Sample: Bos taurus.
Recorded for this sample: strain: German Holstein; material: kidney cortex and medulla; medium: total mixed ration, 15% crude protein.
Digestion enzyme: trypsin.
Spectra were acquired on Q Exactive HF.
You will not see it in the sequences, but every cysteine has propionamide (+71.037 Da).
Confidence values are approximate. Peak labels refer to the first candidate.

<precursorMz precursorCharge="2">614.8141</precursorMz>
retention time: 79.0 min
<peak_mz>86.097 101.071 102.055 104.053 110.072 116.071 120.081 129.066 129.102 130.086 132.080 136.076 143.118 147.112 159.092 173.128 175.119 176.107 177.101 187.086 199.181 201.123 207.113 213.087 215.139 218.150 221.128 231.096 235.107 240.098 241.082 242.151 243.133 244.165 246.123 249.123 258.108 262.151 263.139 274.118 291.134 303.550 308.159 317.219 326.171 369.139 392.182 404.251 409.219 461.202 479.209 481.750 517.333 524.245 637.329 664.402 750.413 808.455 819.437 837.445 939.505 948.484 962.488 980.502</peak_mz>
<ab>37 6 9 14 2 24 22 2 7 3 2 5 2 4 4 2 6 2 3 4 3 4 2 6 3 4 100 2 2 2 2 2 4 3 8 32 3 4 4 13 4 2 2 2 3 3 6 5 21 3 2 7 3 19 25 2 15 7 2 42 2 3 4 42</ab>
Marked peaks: 175.119 [y1], 262.151 [y2], 409.219 [y3], 524.245 [y4], 637.329 [y5], 750.413 [y6], 837.445 [y7], 980.502 [y8], 249.123 [b2], 392.182 [b3], 479.209 [b4], 819.437 [y7-H2O], 962.488 [y8-H2O], 481.750 [y8-H2O 2+], 461.202 [b4-H2O], 221.128 [a2], 173.128 [int(SL-CO)], 201.123 [int(SL)], 207.113 [int(FS-CO)], 213.087 [int(E[Methyl]S-H2O)], 231.096 [int(E[Methyl]S)], 235.107 [int(FS)], 263.139 [int(FE[Methyl]-CO)], 291.134 [int(FE[Methyl])], 86.097 [imm(L/I)], 120.081 [imm(F)]
Ranked matches: {"TFE[Methyl]SLLDFSR": 0.90}
Formula: C56H85N13O18 | Precursor error: +0.1 ppm | Share of listed intensity explained: 70% | Bonds covered: 8 of 9 | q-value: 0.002